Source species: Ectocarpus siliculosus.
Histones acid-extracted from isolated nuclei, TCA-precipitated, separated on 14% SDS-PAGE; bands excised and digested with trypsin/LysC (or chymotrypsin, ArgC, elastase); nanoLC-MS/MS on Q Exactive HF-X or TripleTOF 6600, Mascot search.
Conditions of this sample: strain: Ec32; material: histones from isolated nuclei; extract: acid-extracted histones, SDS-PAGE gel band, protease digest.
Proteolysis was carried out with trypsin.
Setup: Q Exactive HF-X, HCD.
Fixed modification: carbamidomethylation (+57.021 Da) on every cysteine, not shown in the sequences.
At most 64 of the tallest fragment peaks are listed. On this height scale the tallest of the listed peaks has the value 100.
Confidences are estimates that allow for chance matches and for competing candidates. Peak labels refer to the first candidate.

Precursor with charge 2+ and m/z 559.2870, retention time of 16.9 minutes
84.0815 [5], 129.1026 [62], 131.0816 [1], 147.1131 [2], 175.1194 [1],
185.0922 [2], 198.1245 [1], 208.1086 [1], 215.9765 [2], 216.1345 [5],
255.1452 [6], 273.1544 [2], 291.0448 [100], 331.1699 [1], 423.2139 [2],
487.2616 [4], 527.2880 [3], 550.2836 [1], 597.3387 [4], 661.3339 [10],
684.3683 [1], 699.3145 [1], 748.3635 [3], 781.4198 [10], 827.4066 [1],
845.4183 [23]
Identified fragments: 84.0815 (immonium K-NH3) | 129.1026 (y(1)-H2O) | 147.1131 (y(1)) | 255.1452 (b(3)-H2O) | 273.1544 (b(3)) | 331.1699 (y(6)^2+) | 423.2139 (y(8)^2+) | 487.2616 (y(9)^2+) | 527.2880 (precursor-CH4SO^2+) | 550.2836 (precursor-H2O^2+) | 597.3387 (y(6)-CH4SO) | 661.3339 (y(6)) | 684.3683 (y(7)-CH4SO) | 748.3635 (y(7)) | 781.4198 (y(8)-CH4SO) | 827.4066 (y(8)-H2O) | 845.4183 (y(8))
Peptide: GSKPSPGNM[+15.9949]VK
Assignment confidence: 0.99
Runners-up: none in contention
Modifications: oxidation on M9 | Molecular formula: C46H80N14O16S | Precursor error: -0.3 ppm | Matched intensity: 55% | Cleavages seen: 5 of 10 | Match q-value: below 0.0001 | Protein's organism: Ectocarpus siliculosus | Measured neutral mass: 1116.559 Da